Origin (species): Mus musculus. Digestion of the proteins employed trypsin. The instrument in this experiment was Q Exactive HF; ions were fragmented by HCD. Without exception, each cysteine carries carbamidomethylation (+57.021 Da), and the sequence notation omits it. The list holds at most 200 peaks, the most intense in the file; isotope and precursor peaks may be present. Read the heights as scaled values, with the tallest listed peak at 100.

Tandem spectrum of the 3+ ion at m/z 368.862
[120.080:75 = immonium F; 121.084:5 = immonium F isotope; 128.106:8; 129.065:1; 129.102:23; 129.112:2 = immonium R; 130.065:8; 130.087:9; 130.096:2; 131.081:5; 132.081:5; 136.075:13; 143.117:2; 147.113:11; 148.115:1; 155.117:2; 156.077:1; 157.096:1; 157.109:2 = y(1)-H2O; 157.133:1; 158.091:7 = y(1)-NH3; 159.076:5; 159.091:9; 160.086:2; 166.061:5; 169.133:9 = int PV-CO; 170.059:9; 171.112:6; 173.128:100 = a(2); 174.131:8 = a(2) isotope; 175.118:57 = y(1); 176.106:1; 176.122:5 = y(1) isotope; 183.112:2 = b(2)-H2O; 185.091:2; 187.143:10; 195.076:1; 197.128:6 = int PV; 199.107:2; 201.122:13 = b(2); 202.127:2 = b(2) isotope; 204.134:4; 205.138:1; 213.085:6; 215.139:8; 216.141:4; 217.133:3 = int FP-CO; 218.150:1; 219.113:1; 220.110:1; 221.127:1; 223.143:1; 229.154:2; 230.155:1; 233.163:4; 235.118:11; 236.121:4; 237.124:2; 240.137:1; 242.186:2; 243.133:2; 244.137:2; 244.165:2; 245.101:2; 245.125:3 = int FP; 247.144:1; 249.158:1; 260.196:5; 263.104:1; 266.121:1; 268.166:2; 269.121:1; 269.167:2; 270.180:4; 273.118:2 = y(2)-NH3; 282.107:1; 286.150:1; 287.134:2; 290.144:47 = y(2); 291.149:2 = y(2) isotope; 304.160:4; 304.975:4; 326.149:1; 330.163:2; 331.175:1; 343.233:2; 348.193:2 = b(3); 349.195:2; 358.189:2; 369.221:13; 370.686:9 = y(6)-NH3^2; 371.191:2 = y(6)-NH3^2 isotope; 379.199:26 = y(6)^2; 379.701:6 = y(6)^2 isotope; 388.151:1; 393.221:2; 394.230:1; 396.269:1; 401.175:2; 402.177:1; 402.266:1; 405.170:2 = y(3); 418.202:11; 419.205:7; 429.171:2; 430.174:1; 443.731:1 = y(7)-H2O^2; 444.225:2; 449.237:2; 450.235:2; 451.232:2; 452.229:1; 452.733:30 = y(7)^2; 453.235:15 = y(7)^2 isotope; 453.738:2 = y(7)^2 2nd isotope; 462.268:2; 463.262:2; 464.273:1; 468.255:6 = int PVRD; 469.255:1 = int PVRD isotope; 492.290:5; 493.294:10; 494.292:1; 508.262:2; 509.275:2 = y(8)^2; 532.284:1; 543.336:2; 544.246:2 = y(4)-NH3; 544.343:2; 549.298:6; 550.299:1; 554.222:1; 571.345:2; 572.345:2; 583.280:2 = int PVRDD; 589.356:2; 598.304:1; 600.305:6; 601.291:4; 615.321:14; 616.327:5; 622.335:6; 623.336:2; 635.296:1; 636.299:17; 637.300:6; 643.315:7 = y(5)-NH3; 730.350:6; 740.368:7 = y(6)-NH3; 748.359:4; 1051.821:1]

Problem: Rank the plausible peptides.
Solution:
#1 SLFPVRDDR | 0.99

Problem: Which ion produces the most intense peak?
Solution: For m/z 173.128, the assignment is a(2): the first 2 residues (SL), charge 1+, minus CO.

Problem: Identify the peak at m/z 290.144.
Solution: Peak at m/z 290.144, assigned y(2): the last 2 residues (DR), charge 1+.

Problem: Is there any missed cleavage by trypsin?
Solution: Cleavage did not occur after R6; the total is 1.

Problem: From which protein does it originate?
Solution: Kinesin family member 13B (Kif13b, A0A286YCV9), residues 1467 to 1475.